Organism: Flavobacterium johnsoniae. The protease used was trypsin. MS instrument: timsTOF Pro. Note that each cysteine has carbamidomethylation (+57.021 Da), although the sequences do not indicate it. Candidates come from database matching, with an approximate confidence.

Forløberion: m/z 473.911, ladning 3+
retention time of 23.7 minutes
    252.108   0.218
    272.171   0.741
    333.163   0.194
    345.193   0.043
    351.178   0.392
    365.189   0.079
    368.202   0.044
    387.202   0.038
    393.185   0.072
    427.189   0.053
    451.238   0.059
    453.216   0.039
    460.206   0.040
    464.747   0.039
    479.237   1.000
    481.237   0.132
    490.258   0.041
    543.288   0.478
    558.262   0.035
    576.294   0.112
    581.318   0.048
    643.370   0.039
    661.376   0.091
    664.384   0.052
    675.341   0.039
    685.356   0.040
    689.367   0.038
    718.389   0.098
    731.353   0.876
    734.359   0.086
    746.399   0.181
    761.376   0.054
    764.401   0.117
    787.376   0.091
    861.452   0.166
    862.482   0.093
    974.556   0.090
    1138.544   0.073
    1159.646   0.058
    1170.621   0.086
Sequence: NHVQPIGMGVDPR
How sure: very strong
Alternative assignments: none
Formula: C60H98N20O18S
Monoisotopic mass: 1418.7089 Da
Protein match: Pyruvate dehydrogenase E1 component subunit alpha (pdhA, A0A1M5GET3)
Residues: 69-81
Organism: Flavobacterium johnsoniae
Neutral mass: 1418.711 Da
Explained peaks: 479.237 is b4; 731.353 is y7; 272.171 is y2; 543.288 is y5; 351.178 is b3; 252.108 is b2; 333.163 is b3-H2O; 746.399 is b7; 576.294 is b5; 661.376 is a6; 365.189 is b7-NH3^2; 345.193 is b6^2; 689.367 is b6; 387.202 is y3